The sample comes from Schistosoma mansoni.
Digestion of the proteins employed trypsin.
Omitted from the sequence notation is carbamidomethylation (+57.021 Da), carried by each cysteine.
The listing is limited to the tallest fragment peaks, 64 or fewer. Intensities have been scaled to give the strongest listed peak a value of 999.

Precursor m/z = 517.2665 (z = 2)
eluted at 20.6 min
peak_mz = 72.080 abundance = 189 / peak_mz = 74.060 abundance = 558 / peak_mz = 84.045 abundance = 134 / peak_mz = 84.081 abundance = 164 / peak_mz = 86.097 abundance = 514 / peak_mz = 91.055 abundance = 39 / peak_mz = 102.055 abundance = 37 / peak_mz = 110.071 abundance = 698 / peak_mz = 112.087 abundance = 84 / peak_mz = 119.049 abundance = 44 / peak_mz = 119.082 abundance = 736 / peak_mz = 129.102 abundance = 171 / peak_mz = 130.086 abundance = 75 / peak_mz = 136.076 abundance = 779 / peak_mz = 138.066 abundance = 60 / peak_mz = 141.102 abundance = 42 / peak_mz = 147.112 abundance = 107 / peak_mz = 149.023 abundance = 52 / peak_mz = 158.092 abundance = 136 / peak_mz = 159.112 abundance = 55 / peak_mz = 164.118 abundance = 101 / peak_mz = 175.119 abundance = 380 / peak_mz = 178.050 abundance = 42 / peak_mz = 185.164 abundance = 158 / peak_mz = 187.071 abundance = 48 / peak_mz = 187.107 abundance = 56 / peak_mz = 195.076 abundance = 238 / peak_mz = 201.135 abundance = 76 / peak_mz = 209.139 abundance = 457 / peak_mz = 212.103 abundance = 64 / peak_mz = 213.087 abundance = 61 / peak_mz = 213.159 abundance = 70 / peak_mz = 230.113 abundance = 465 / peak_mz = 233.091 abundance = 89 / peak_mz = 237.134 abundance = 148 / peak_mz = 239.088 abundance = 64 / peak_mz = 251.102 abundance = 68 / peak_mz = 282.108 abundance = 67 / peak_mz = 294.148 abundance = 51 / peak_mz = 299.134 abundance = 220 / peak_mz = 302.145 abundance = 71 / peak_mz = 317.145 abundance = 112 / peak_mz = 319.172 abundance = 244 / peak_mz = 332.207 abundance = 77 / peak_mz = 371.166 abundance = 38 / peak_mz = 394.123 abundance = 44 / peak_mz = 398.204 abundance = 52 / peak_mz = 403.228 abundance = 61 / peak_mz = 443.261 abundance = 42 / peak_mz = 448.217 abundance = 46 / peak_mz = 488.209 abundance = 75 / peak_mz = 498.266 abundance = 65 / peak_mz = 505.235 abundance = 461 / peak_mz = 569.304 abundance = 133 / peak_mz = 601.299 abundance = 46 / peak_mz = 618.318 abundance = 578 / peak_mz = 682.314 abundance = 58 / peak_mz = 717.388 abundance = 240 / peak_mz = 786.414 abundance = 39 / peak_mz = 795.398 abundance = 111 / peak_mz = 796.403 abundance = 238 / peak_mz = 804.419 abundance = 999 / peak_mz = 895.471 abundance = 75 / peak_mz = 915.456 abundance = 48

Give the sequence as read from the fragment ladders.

The neutral mass calculated from the precursor m/z 517.2665 and charge 2+ is 1032.518 Da.

y fragments, read from the C-terminus, starting with one water and one proton (19.018):
y1 175.119: +156.101 = R
y3 319.172: +144.053 = possibly G + S
y4 448.217: +129.045 = E
y5 505.235: +57.018 = G
y6 618.318: +113.083 = L/I
y7 717.388: +99.070 = V
y8 804.419: +87.031 = S
Subtracting the last y ion from MH+: 229.11 = possibly Q + T

b ions read from the N-terminal end; the starting point is a proton (1.007):
b2 230.113: +229.106 = possibly Q + T
b3 317.145: +87.032 = S

Together the steps give [gap 229.106]SVLGE[gap 144.053]R, with each open stretch written as its mass. L stands for leucine or isoleucine, which have the same mass.

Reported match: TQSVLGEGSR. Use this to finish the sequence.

Gap 229.106 -> TQ (229.106)
Gap 144.053 -> GS (144.053)
Peptide mass: 1032.520 Da (calculated).

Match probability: 99%
Peak labels:
mz,ion
72.080,immonium V
74.060,a1
84.045,immonium E-H2O
86.097,immonium L/I
102.055,immonium E
112.087,immonium R-NH3
158.092,y1-NH3
159.112,int SV-CO
175.119,y1
185.164,int VL-CO
187.071,int GE
187.107,int SV
212.103,b2-H2O
213.087,b2-NH3
213.159,int VL
230.113,b2
299.134,b3-H2O
302.145,y3-NH3
317.145,b3
319.172,y3
398.204,b4-H2O
448.217,y4
488.209,y5-NH3
505.235,y5
601.299,y6-NH3
618.318,y6
717.388,y7
786.414,y8-H2O
804.419,y8
915.456,y9-NH3